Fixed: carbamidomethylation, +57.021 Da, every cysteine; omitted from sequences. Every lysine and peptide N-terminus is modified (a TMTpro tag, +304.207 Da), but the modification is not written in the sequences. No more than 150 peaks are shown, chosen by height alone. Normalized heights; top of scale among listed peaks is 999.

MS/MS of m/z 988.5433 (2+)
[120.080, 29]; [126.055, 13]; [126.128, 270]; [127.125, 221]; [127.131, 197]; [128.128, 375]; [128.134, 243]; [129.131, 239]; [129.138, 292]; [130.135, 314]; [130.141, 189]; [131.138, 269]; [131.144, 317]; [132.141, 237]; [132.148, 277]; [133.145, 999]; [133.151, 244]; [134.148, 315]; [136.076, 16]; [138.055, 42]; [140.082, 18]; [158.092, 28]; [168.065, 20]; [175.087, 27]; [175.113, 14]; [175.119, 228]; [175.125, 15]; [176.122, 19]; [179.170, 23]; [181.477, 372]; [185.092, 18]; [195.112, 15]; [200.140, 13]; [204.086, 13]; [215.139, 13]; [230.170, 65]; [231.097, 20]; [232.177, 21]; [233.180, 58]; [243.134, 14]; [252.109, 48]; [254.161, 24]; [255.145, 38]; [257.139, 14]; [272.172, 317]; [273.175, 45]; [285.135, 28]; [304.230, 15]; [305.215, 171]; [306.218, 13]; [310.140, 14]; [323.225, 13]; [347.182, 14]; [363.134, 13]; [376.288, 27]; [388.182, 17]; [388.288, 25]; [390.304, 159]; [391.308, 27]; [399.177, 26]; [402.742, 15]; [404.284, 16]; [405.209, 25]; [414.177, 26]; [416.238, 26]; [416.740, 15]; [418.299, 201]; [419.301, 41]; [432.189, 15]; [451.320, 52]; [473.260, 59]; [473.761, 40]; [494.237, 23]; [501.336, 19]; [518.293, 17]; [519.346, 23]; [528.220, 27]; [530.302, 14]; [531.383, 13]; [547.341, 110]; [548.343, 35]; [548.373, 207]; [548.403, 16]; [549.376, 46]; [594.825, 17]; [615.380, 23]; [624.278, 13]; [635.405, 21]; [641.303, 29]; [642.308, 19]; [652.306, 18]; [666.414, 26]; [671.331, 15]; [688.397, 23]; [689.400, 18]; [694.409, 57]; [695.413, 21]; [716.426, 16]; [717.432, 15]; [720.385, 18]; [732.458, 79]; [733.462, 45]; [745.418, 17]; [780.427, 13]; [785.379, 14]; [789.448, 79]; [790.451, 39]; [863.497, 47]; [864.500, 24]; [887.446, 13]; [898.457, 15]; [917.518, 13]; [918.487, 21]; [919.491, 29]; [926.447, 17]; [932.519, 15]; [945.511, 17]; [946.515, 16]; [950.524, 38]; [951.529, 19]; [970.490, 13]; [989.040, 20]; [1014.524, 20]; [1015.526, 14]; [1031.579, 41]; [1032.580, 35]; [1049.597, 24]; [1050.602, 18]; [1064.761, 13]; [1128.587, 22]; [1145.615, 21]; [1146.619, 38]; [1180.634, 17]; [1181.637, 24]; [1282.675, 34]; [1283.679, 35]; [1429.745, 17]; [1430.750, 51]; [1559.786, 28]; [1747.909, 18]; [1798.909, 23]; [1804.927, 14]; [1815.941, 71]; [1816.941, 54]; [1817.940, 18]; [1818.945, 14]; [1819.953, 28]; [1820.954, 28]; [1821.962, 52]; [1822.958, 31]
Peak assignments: 175.119: y1 | 405.209: y3 | 518.293: y4 | 688.397: y6 | 789.448: y7 | 918.487: y8 | 1031.579: y9 | 1145.615: y10 | 1282.675: y11 | 1429.745: y12 | 418.299: b1 | 547.341: b2 | 694.409: b3 | 945.511: b5 | 158.092: y1-NH3 | 388.182: y3-NH3 | 1128.587: y10-NH3 | 390.304: a1 | 519.346: a2 | 666.414: a3 | 917.518: a5 | 399.177: internal FHN | 414.177: internal EFH | 494.237: internal HNIE | 528.220: internal EFHN | 120.080: immonium F | 305.215: tag ion | 126.128: tag reporter | 127.125: tag reporter | 127.131: tag reporter | 128.128: tag reporter | 128.134: tag reporter | 129.131: tag reporter | 129.138: tag reporter | 130.135: tag reporter | 130.141: tag reporter | 131.138: tag reporter | 131.144: tag reporter | 132.141: tag reporter | 132.148: tag reporter | 133.145: tag reporter | 133.151: tag reporter | 134.148: tag reporter | 176.122: y1 isotope | 306.218: tag ion isotope | 391.308: a1 isotope | 419.301: b1 isotope | 548.343: b2 isotope | 689.400: y6 isotope | 695.413: b3 isotope | 790.451: y7 isotope | 946.515: b5 isotope | 1032.580: y9 isotope | 1283.679: y11 isotope
Likeliest peptide: LEFHNIETGIITER
Reliability: 99%
Runners-up: nothing close
Mods: only the fixed ones | Chemical formula: C82[13C]7H143N21[15N]2O27 | Theoretical neutral mass: 1975.0699 Da | Mass error: +1.1 ppm | Intensity explained: 68% | Cleavages seen: 11 of 13 | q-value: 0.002

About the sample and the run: Species listed for the study: Homo sapiens and Mus musculus. Peptides were generated by digestion with trypsin. The mass spectrometer used was Orbitrap Eclipse, with HCD as the fragmentation method.